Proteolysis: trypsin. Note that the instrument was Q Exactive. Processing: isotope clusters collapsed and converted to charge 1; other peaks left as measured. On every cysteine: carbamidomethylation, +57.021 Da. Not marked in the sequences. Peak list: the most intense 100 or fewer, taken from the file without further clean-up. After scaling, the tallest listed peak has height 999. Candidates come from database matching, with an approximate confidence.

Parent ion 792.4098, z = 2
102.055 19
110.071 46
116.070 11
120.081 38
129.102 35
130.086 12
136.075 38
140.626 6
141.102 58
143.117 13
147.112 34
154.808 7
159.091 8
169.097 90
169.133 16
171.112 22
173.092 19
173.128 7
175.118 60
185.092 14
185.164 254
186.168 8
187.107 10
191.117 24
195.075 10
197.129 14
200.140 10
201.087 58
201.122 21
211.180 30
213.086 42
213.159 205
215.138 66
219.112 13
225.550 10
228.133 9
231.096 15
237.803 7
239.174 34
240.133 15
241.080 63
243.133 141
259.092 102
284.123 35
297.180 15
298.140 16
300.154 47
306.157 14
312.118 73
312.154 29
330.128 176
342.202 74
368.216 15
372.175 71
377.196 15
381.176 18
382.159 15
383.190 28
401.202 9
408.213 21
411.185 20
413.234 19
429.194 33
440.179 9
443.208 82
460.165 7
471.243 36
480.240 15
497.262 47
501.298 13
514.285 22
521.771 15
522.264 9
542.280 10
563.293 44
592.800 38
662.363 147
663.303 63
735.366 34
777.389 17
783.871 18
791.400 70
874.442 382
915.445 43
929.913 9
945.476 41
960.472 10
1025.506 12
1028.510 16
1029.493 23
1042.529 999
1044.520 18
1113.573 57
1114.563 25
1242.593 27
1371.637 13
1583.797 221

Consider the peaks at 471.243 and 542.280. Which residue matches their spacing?
Gap 71.037: alanine (A), residue mass 71.037.

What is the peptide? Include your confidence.
VLEEAPAPDVSVAMR (prob. 99%)

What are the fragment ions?
102.055 (imm E) | 141.102 (internal AP-CO) | 143.117 (internal VA-CO) | 169.097 (internal AP) | 171.112 (internal VA) | 173.092 (internal EA-CO) | 175.118 (y1) | 185.092 (internal PD-CO) | 185.164 (a2) | 186.168 (a2 13C) | 187.107 (internal VS) | 201.087 (internal EA) | 213.086 (internal PD) | 213.159 (b2) | 215.138 (internal LE-CO) | 231.096 (internal EE-CO) | 240.133 (internal APA) | 241.080 (internal EE-H2O) | 243.133 (internal LE) | 259.092 (internal EE) | 284.123 (internal APD) | 298.140 (internal EAP) | 306.157 (y2) | 312.118 (internal EEA-H2O) | 312.154 (internal PDV) | 330.128 (internal EEA) | 342.202 (b3) | 372.175 (internal LEE) | 377.196 (y3) | 381.176 (internal PAPD) | 383.190 (internal APDV) | 401.202 (internal DVSV) | 471.243 (b4) | 480.240 (internal PAPDV) | 514.285 (a5) | 521.771 (y10++) | 542.280 (b5) | 563.293 (y5) | 662.363 (y6) | 777.389 (y7) | 874.442 (y8) | 945.476 (y9) | 1025.506 (y10-NH3) | 1042.529 (y10) | 1113.573 (y11) | 1583.797 (precursor)

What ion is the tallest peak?
m/z 1042.529 = y10; the last 10 residues (PAPDVSVAMR), charge 1+.

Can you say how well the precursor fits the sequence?
The expected m/z is 792.4085, making the error +1.6 ppm.

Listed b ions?
b2, b3, b4 and b5.

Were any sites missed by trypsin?
No missed cleavages.